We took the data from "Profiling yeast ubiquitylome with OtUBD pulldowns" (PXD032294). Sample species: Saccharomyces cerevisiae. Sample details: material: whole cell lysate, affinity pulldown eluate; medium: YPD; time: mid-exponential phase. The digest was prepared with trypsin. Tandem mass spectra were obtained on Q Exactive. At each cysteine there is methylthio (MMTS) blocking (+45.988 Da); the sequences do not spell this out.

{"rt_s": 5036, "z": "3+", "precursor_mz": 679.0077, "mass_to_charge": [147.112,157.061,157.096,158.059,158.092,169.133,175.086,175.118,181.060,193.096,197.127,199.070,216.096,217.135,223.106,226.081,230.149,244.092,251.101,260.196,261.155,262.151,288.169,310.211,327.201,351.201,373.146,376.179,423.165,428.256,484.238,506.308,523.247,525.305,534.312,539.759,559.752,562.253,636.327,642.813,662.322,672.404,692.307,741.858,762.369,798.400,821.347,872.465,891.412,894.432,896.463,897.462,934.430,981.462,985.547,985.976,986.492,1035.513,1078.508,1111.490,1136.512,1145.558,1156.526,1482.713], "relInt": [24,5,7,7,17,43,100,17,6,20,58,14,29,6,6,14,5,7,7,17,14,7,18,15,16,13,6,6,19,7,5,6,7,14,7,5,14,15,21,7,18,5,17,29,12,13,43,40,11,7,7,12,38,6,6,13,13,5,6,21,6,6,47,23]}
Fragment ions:
  1156.526 y10
  216.096 a2
  741.858 y13^2
  147.112 y1
  1482.713 y13
  226.081 b2-H2O
  798.400 y14^2
  896.463 y16^2
  642.813 y11^2
  244.092 b2
  484.238 y4
Assignment: NEPVIPTKPSSSQWSYSK
Conf.: probable
Modifications: none
Elemental formula: C91H139N23O30
Theoretical neutral mass: 2034.0058 Da
Mass error: -2.2 ppm
Intensity explained: 20%
Order taken from the database: N1-E2, P3-V4, P6-T7, P9-W14, S15-S17